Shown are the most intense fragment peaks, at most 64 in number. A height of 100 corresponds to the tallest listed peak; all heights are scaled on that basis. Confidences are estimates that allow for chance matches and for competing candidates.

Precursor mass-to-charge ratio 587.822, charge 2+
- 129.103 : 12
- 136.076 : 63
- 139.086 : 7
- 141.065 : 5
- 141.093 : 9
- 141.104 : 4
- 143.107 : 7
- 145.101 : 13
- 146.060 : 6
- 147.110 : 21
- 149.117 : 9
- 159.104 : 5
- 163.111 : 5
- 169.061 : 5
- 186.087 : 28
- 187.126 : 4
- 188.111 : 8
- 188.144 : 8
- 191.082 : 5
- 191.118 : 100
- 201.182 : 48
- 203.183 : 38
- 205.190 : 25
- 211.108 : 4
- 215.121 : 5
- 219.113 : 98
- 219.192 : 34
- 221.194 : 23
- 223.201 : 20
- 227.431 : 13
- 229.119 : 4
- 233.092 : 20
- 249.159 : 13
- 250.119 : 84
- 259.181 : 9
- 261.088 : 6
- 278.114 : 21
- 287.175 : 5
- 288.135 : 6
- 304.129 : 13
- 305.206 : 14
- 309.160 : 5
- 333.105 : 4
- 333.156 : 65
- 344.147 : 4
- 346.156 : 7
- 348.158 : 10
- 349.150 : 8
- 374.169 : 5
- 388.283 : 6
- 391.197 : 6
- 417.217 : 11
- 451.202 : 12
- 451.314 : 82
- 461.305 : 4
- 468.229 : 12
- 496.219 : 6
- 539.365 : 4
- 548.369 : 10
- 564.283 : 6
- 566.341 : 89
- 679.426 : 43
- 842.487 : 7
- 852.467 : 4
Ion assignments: {"191.118": "a2", "219.113": "b2", "566.341": "y2", "250.119": "NY-CO internal", "451.314": "y1", "333.156": "b3", "136.076": "imm. Y", "679.426": "y3", "186.087": "AN internal", "278.114": "NY internal", "349.150": "ANY internal", "842.487": "y4", "496.219": "b4", "391.197": "NYI internal", "229.119": "ID internal"}
Peptide matches:
1) FANYIDK(itraq8)	95%
Matched intensity: 57%
Bonds covered: 5 of 6
Source protein: Vimentin (VIM, A0A8C2RW95)
Position in protein: 128-134
Species: Capra hircus
Measured neutral mass: 1173.629 Da

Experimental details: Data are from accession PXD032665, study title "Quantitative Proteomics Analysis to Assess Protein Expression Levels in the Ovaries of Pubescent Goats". organism=Capra hircus. The sample: strain: Anhui white goat; material: ovary; itraq mix: prepubertal and pubertal ovaries. Protease used: trypsin. The mass spectrometer used for acquisition was Q Exactive HF.